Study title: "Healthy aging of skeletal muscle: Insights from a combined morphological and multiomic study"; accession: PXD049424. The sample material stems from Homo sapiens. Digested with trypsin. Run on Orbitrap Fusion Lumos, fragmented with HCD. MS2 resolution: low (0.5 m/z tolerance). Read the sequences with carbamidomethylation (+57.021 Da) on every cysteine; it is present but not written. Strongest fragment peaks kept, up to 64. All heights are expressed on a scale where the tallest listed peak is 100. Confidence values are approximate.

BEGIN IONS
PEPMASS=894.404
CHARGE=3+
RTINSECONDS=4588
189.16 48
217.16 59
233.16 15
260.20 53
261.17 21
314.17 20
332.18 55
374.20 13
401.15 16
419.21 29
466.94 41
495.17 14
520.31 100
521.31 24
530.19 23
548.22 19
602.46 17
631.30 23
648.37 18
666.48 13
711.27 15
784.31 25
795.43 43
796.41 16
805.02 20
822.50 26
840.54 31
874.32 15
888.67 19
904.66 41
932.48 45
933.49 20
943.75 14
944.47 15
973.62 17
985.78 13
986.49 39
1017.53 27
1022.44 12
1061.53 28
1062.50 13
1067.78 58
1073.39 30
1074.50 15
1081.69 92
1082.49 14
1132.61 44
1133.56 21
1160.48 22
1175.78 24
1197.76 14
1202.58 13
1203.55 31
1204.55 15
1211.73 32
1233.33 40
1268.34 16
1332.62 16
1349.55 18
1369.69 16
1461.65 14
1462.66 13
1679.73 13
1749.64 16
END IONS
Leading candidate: SEDSEYYKAFEEAAEHFQPYIK, probability 0.99
PTMs: none
Chemical formula: C123H169N27O41
Calculated monoisotopic mass: 2680.1969 Da
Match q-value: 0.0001
Source protein: Calsequestrin-2 (CASQ2, O14958)
Position in protein: 173-194
Precursor neutral mass: 2680.190 Da
Marked peaks: 189.16 (a2); 217.16 (b2); 260.20 (y2); 314.17 (b3-H2O); 332.18 (b3); 401.15 (b4-H2O); 419.21 (b4); 466.94 (y7++); 520.31 (y4); 521.31 (y4 13C); 530.19 (b5-H2O); 548.22 (b5); 602.46 (y10++); 631.30 (y5-NH3); 648.37 (y5); 711.27 (b6); 784.31 (y19+++); 795.43 (y6); 796.41 (y6 13C); 805.02 (y13++); 822.50 (y20+++); 840.54 (y14++); 874.32 (b7); 888.67 (parent-H2O+++); 904.66 (y15++); 932.48 (y7); 933.49 (y7 13C); 943.75 (b16++); 1017.53 (b17++); 1061.53 (y8); 1062.50 (y8 13C); 1067.78 (y17++); 1073.39 (b9); 1074.50 (b9 13C); 1081.69 (b18++); 1132.61 (y9); 1133.56 (y9 13C); 1175.78 (y19++); 1202.58 (b20-H2O++ or b10-H2O); 1203.55 (y10); 1204.55 (y10 13C); 1211.73 (b20++); 1233.33 (y20++); 1268.34 (b21++); 1332.62 (y11); 1349.55 (b11); 1461.65 (y12); 1462.66 (y12 13C); 1679.73 (y14); 1749.64 (b15)